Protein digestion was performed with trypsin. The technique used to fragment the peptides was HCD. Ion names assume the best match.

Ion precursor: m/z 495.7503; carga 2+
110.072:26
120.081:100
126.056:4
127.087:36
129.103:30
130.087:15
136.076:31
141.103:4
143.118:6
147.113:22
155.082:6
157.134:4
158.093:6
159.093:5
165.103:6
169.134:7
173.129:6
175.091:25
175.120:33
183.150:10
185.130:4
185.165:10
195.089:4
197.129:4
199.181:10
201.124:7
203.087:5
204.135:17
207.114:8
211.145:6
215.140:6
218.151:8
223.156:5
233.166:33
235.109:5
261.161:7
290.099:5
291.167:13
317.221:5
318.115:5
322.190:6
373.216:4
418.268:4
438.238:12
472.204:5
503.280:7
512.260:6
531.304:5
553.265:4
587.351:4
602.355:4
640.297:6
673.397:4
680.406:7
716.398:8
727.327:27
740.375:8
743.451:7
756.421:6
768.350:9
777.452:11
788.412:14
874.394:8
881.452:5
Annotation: y1 147.11 | y2 204.14 | y3 317.22 | y5 503.28 | y6 602.36 | y7 673.40 | y8 788.41 | b2 203.09 | b3 318.12 | y1-H2O 129.10 | y1-NH3 130.09 | a2 175.09
Proposed peptides:
1. AMDAVDALGK: 0.99
Mods: none; Explained intensity: 21%; Bond coverage: 7 of 9; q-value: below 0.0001; Precursor neutral mass: 989.486 Da
Apparently also in the isolation window: LFSSDFSGK (2+), giving b2 261.16 | y3 291.17 | y4 438.24 | y5 553.27 | y6 640.30 | y7 727.33 | y8 874.39